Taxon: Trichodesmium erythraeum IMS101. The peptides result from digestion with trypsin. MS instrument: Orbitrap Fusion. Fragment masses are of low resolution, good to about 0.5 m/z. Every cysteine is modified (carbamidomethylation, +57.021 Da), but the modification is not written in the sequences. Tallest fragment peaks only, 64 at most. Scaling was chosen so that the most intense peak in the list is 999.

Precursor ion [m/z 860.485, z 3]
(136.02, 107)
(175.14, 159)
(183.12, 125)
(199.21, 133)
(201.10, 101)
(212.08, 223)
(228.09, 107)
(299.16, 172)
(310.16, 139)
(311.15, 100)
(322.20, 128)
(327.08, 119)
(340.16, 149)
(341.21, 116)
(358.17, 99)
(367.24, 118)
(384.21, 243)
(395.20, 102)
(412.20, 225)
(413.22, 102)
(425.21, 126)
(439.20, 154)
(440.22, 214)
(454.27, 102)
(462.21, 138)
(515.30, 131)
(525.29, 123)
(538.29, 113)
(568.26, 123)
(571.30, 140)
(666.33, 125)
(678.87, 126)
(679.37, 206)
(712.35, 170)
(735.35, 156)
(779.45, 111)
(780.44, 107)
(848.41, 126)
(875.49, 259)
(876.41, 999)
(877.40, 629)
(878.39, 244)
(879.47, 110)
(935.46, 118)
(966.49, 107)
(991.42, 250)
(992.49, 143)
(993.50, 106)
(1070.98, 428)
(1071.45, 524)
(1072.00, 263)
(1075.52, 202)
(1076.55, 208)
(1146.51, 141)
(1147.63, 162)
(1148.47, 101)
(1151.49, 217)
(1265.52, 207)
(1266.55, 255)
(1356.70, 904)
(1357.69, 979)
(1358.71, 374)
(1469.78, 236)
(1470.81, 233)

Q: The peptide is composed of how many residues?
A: Its length is 25 residues.

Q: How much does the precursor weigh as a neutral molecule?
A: With 1.00728 as the proton mass, (m/z − 1.00728) × 3 = 2578.433 Da.

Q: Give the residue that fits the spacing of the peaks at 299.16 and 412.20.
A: A difference of 113.04 is observed; it matches leucine or isoleucine (L/I), residue mass 113.08.

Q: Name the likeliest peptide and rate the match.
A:
  AGLGLLEGAQTVLPLASIYHLGMVR [almost certain]

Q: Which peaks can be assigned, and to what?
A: 175.14 y1 | 462.21 y4 | 712.35 y6 | 875.49 y7 | 1075.52 y9 | 538.29 y9++ | 1146.51 y10 | 1356.70 y12 | 679.37 y12++ | 1469.78 y13 | 735.35 y13++ | 935.46 y17++ | 299.16 b4 | 412.20 b5 | 525.29 b6 | 384.21 a5 | 136.02 imm. Y | 1470.81 y13 isotope

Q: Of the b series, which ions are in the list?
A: b4, b5 and b6.